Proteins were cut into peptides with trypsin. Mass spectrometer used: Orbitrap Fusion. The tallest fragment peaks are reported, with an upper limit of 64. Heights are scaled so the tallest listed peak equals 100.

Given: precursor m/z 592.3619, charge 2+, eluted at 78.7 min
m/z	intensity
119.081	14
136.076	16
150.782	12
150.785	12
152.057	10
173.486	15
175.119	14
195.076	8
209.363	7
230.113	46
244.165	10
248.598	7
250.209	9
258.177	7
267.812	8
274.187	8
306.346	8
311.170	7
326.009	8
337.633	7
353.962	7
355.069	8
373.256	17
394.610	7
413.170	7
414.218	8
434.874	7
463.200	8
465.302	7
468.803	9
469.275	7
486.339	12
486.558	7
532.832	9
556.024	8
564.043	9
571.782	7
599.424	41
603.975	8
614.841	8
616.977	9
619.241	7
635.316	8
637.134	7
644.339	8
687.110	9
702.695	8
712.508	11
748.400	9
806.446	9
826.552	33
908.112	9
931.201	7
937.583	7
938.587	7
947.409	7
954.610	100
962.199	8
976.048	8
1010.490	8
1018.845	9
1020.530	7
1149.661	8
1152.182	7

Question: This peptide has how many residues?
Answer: A total of 10 residues.

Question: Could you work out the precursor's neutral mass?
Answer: By the relation M = (m/z − 1.00728) × 2, M is 1182.709 Da.

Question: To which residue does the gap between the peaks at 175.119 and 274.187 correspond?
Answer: The difference is 99.068, which corresponds to valine (V), residue mass 99.068.

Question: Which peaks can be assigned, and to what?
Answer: 175.119: y1; 274.187: y2; 373.256: y3; 486.339: y4; 599.424: y5; 712.508: y6; 826.552: y7; 954.610: y8; 230.113: b2; 937.583: y8-NH3; 469.275: int. QNIL; 938.587: y8-NH3 iso1

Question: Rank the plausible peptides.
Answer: TQQNILIVVR (firm, 99%)

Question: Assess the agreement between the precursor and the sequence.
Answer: Expected m/z 592.3615; deviation +0.7 ppm.

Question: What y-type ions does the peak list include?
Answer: y1, y2, y3, y4, y5, y6, y7 and y8.

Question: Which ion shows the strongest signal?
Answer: Peak m/z 954.610 -> y8: the last 8 residues (QNILIVVR), charge 1+.

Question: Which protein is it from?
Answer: Phosphoenolpyruvate carboxylase 1 (Ppc1, P81831), residues 862 to 871 (shared; other genes: 1).